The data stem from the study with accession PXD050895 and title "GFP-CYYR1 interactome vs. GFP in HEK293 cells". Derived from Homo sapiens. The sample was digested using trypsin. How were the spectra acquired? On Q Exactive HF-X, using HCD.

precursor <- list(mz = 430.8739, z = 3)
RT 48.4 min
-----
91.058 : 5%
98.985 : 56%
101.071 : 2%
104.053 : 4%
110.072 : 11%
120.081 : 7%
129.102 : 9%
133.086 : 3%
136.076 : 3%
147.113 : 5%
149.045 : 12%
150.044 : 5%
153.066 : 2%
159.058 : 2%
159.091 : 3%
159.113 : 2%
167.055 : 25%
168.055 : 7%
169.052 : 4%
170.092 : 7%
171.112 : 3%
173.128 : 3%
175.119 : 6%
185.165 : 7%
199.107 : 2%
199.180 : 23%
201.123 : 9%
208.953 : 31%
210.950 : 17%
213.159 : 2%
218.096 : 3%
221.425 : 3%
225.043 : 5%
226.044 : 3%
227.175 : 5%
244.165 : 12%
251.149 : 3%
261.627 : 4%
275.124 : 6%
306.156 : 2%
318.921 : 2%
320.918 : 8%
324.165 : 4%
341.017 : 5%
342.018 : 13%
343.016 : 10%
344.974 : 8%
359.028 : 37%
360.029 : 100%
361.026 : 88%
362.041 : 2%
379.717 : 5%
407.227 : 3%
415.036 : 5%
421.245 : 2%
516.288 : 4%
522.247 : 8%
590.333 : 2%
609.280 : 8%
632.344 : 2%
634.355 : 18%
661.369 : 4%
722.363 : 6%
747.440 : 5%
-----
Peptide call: NMSVHLSPCFR 0.90
Modified residues: none | Molecular formula: C55H87N17O15S2 | Monoisotopic mass: 1289.6009 Da | Precursor error: -0.8 ppm | Backbone bonds with an ion: 4 of 10 | Protein match: Small ribosomal subunit protein uS17 (RPS11, P62280) | Position in protein: 108-118 | Protein's organism: Homo sapiens | Order not shown by the fragments: N1-H5, P8-F10
Identified fragments:
-----
91.058 : 5% [?]
98.985 : 56% [?]
101.071 : 2% [?]
104.053 : 4% [M immonium]
110.072 : 11% [H immonium]
120.081 : 7% [F immonium]
129.102 : 9% [?]
133.086 : 3% [?]
136.076 : 3% [?]
147.113 : 5% [?]
149.045 : 12% [?]
150.044 : 5% [?]
153.066 : 2% [?]
159.058 : 2% [?]
159.091 : 3% [?]
159.113 : 2% [?]
167.055 : 25% [?]
168.055 : 7% [?]
169.052 : 4% [?]
170.092 : 7% [?]
171.112 : 3% [?]
173.128 : 3% [?]
175.119 : 6% [y1+]
185.165 : 7% [?]
199.107 : 2% [?]
199.180 : 23% [?]
201.123 : 9% [?]
208.953 : 31% [?]
210.950 : 17% [?]
213.159 : 2% [?]
218.096 : 3% [a2+]
221.425 : 3% [?]
225.043 : 5% [?]
226.044 : 3% [?]
227.175 : 5% [?]
244.165 : 12% [?]
251.149 : 3% [?]
261.627 : 4% [y4++]
275.124 : 6% [?]
306.156 : 2% [?]
318.921 : 2% [?]
320.918 : 8% [?]
324.165 : 4% [?]
341.017 : 5% [?]
342.018 : 13% [?]
343.016 : 10% [?]
344.974 : 8% [?]
359.028 : 37% [?]
360.029 : 100% [?]
361.026 : 88% [?]
362.041 : 2% [?]
379.717 : 5% [?]
407.227 : 3% [?]
415.036 : 5% [?]
421.245 : 2% [?]
516.288 : 4% [?]
522.247 : 8% [y4+]
590.333 : 2% [?]
609.280 : 8% [y5+]
632.344 : 2% [?]
634.355 : 18% [?]
661.369 : 4% [?]
722.363 : 6% [y6+]
747.440 : 5% [?]
-----